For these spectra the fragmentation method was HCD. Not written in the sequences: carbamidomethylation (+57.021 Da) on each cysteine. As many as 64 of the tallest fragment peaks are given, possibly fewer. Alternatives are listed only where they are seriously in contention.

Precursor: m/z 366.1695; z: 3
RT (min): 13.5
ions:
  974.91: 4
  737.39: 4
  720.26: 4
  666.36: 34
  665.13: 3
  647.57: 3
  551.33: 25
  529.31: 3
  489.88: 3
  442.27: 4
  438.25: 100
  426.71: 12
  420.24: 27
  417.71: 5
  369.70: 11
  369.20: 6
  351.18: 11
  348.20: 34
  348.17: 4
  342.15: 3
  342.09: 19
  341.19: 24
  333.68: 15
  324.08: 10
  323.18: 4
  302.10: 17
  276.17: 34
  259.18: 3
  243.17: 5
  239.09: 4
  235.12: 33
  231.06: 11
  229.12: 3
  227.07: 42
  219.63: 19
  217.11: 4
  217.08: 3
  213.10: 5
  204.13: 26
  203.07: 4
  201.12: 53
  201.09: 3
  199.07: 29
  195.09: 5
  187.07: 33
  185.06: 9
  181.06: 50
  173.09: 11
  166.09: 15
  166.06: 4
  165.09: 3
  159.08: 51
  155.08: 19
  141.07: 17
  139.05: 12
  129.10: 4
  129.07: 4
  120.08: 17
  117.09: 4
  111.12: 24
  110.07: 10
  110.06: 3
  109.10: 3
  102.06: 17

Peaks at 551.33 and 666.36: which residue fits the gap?
That is a gap of 115.03, so it matches aspartate (D) (residue mass 115.03).

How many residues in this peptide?
Number of residues: 10.

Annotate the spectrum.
[(204.13, "y2"), (341.19, "y3"), (438.25, "y4"), (219.63, "y4^2"), (551.33, "y5"), (276.17, "y5^2"), (666.36, "y6"), (333.68, "y6^2"), (737.39, "y7"), (369.20, "y7^2"), (426.71, "y8^2"), (129.10, "y1-18"), (323.18, "y3-18"), (420.24, "y4-18"), (417.71, "y8-18^2"), (227.07, "b2-18"), (342.09, "b3-18"), (102.06, "a1"), (217.08, "a2"), (159.08, "int. DA-28"), (187.07, "int. DA"), (195.09, "int. HG"), (201.12, "int. DL-28"), (203.07, "int. DD-28"), (229.12, "int. DL"), (231.06, "int. DD"), (235.12, "int. PH"), (302.10, "int. DDA"), (348.20, "int. LPH"), (110.07, "imm(H)")]

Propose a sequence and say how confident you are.
EDDADLPHGK
Reliability: 99%

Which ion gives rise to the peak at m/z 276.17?
Peak at m/z 276.17, assigned y5^2: the last 5 residues (LPHGK), charge 2+.